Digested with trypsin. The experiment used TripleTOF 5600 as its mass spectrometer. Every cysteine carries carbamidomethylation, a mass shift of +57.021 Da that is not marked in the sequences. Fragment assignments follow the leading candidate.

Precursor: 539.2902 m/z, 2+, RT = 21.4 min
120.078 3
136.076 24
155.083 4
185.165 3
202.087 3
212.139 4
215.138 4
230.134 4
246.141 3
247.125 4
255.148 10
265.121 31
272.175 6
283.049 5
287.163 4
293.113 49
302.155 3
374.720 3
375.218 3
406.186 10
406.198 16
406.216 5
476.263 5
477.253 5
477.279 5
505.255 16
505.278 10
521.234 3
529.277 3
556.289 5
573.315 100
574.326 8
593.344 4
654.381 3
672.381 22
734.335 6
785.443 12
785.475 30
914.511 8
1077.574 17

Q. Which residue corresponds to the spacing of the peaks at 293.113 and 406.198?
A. Spacing 113.085 -> leucine or isoleucine (L/I), residue mass 113.084.

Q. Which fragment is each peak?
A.
y2: 272.175
y4: 476.263
y5: 573.315
y5++: 287.163
y6: 672.381
y7: 785.475
y8: 914.511
b2: 293.113
b3: 406.198
y2-NH3: 255.148
y5-NH3: 556.289
a2: 265.121
parent: 1077.574
PG internal: 155.083
imm. F: 120.078
imm. Y: 136.076

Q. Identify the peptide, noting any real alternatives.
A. YELVPGFPR
Confidence: very strong
Could also be: none in contention